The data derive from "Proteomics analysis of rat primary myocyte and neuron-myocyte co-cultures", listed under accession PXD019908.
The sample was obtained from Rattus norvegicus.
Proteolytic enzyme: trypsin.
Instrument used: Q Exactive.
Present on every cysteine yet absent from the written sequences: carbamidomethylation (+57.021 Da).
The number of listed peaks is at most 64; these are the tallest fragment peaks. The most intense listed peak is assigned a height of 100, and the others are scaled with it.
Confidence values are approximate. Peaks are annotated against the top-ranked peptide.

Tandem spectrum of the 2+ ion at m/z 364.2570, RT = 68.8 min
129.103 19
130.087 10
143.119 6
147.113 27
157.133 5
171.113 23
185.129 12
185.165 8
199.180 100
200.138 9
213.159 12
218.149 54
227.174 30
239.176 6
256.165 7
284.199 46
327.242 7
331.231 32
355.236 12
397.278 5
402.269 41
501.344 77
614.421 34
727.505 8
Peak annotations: {"129.103": "y1-H2O", "130.087": "y1-NH3", "143.119": "int(VA-CO)", "147.113": "y1", "157.133": "int(AL-CO)", "171.113": "int(VA)", "185.129": "int(AL)", "185.165": "int(LV-CO)", "199.180": "a2", "200.138": "y2-H2O", "213.159": "int(LV)", "218.149": "y2", "227.174": "b2", "256.165": "int(ALA)", "331.231": "y3", "355.236": "int(VALA)", "397.278": "b4", "402.269": "y4", "501.344": "y5", "614.421": "y6", "727.505": "p"}
Interpretation: LLVALAK, probability 99%
Formula: C35H66N8O8; Matched intensity: 90%; Backbone bonds with an ion: 6 of 6; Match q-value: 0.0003; Measured neutral mass: 726.499 Da; Residues the ladder does not order: none